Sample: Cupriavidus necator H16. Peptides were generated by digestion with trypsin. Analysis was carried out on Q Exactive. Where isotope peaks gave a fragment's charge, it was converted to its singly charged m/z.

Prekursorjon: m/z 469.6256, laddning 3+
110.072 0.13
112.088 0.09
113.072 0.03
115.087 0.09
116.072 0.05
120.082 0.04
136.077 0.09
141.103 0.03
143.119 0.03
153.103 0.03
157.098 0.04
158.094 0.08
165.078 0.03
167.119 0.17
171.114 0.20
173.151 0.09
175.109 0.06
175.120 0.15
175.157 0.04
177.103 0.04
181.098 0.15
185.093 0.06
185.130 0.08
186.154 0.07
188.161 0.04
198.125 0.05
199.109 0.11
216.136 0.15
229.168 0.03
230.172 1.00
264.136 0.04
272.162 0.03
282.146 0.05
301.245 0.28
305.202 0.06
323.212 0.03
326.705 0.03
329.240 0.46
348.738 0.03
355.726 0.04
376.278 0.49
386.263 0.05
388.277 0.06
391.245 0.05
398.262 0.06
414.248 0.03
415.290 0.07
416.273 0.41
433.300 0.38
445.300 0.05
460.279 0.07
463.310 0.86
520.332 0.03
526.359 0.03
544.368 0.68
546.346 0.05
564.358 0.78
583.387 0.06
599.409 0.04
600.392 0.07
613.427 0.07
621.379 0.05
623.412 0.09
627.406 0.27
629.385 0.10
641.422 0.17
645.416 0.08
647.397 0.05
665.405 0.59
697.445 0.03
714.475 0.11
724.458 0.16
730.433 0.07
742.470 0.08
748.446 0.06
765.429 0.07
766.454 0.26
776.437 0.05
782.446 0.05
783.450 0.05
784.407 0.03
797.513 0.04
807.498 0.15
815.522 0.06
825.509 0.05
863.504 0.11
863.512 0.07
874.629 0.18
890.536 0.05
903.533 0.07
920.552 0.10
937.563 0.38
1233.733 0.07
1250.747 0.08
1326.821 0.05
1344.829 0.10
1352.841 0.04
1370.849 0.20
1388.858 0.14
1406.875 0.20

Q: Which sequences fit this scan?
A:
- VSK(+229.16)PTTTSK(+229.16): almost certain

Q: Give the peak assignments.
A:
ion	m/z
cleaved tag	230.172
y1	376.278
y2-H2O	445.300
y2	463.310
b3-H2O	526.359
b3	544.368
y3-H2O	546.346
y3	564.358
a4	613.427
b4-H2O	623.412
b4	641.422
y4-H2O	647.397
y4	665.405
a5	714.475
b5-H2O	724.458
b5	742.470
y5-H2O	748.446
y5	766.454
b6-H2O	825.509
y6	863.504
prec	1406.875

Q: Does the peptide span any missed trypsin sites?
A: No site was missed.